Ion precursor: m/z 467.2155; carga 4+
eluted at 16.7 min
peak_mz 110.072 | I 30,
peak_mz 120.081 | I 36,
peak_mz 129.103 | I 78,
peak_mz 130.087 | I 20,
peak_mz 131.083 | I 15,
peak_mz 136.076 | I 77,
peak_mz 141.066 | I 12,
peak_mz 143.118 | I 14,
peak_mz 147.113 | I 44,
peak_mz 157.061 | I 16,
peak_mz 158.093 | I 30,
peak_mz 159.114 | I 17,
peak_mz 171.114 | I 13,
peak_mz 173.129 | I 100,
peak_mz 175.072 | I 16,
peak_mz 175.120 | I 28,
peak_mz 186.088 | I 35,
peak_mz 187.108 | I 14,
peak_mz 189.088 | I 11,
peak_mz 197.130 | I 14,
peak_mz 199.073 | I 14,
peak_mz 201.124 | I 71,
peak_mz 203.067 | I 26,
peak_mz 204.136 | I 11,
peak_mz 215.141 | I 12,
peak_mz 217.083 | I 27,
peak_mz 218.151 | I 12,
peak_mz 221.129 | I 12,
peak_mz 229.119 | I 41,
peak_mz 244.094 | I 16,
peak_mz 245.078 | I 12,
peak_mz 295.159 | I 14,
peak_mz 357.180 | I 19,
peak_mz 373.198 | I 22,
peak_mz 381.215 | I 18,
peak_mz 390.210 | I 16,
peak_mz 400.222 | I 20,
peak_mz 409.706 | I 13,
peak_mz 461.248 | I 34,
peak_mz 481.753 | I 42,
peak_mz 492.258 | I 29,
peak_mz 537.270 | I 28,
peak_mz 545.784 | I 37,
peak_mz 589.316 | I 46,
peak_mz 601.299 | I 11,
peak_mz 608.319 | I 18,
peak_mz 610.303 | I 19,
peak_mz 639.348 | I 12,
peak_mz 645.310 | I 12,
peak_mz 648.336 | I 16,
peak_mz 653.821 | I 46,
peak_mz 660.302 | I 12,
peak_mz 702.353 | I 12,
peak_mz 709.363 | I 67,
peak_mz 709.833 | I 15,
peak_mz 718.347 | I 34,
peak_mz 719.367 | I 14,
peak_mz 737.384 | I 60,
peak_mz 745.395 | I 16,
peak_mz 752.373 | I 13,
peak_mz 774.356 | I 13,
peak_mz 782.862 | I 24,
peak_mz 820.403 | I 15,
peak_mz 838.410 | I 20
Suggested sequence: VSDEESEQYFHSRPR (prob. 99%)
PTMs: none
Mass error: -0.6 ppm
Matched intensity: 32%
Observed mass: 1864.833 Da
Stretches of unproven order: V1-S2, F10-P14
Peak assignments: Imm-H (110.072), Imm-F (120.081), Imm-Y (136.076), y1-NH3+ (158.093), a2+ (159.114), y1+ (175.120), b2+ (187.108), y6++ (400.222), y7++ (481.753), y8-NH3++ (537.270), y8++ (545.784), y9-H2O++ (601.299), y9++ (610.303), y10-NH3++ (645.310), y10++ (653.821), y11-NH3++ (709.833), y11++ (718.347), y12-NH3++ (774.356), y12++ (782.862)

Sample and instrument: Enzyme used for proteolysis: trypsin. Fragmentation technique: HCD.